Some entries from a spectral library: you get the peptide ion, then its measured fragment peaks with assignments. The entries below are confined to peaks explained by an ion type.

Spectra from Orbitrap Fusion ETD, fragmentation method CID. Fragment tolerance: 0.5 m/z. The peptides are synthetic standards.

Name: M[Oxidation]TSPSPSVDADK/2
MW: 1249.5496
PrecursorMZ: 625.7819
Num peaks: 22
231.07 2 b2-H2O
249.00 26 b2
318.09 5 b3-H2O
333.09 2 y3
336.03 7 b3
448.12 8 y4
492.76 6 y10-H2O++
501.89 7 y10++
520.22 4 b5
616.80 100 parent-H2O++
731.25 10 y7
732.30 2 y7 iso1
785.21 2 b8-H2O
803.28 4 b8
818.37 2 y8
915.37 72 y9
916.34 17 y9 iso1
918.23 2 b9
984.48 5 y10-H2O
1002.39 24 y10
1003.37 5 y10 iso1
1104.30 2 b11
Confidence: 0.99

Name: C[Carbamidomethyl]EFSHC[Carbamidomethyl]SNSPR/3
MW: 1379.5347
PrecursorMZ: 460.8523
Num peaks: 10
262.06 19 a2
290.05 19 b2
360.74 24 y6++
411.29 16 b6++
472.86 43 y8++
537.38 17 y9-H2O++
546.16 79 y9++
560.43 100 y5
601.87 17 y10-H2O++
610.86 17 y10++
Confidence: 0.99